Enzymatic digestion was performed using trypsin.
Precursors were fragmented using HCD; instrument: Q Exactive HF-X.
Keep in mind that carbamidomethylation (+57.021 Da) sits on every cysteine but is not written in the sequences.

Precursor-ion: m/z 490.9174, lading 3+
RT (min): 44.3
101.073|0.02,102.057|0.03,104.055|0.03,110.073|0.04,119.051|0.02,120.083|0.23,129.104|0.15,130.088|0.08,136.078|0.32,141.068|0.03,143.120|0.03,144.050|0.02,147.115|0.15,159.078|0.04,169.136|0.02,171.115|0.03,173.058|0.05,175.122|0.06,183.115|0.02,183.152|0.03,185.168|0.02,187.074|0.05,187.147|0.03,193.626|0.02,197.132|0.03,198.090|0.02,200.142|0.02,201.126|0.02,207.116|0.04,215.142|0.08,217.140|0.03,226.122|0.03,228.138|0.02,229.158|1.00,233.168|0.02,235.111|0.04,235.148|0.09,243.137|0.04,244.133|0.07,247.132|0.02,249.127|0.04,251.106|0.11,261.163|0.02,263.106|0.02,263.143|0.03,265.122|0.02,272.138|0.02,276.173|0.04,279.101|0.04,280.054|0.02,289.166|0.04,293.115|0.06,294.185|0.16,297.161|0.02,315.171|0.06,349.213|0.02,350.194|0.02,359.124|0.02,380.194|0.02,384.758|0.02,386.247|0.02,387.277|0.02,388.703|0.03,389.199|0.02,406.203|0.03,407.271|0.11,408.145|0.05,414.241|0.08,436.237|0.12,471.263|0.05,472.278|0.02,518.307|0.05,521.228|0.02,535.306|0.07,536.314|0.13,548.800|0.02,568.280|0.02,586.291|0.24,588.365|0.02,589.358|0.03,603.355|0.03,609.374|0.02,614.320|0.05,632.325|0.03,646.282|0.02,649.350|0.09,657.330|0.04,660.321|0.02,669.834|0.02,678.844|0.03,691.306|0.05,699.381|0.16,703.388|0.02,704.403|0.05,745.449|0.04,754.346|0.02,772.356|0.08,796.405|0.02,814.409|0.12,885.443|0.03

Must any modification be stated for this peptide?
Nope.

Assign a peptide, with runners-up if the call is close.
KDAVGDADYELFK
Confidence: 99%

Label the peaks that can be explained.
- Imm-E, 102.057
- Imm-F, 120.083
- y1-H2O, 129.104
- y1-NH3, 130.088
- Imm-Y, 136.078
- y1, 147.115
- b2-H2O, 226.122
- int. AVG, 228.138
- b2, 244.133
- y2-H2O, 276.173
- y2, 294.185
- b3-H2O, 297.161
- b3, 315.171
- y5++, 350.194
- int. GDAD, 359.124
- a4, 386.247
- int. YEL, 406.203
- y3, 407.271
- int. DYE, 408.145
- b4, 414.241
- b5, 471.263
- y4-H2O, 518.307
- int. DYEL, 521.228
- y4, 536.314
- b6-H2O, 568.280
- b6, 586.291
- b7, 657.330
- y5, 699.381
- b8-H2O, 754.346
- b8, 772.356
- y6-H2O, 796.405
- y6, 814.409
- y7, 885.443

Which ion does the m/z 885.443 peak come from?
The ion observed at m/z 885.443 is y7. It represents the last 7 residues (ADYELFK), charge 1+.

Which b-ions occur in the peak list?
b2, b3, b4, b5, b6, b7 and b8.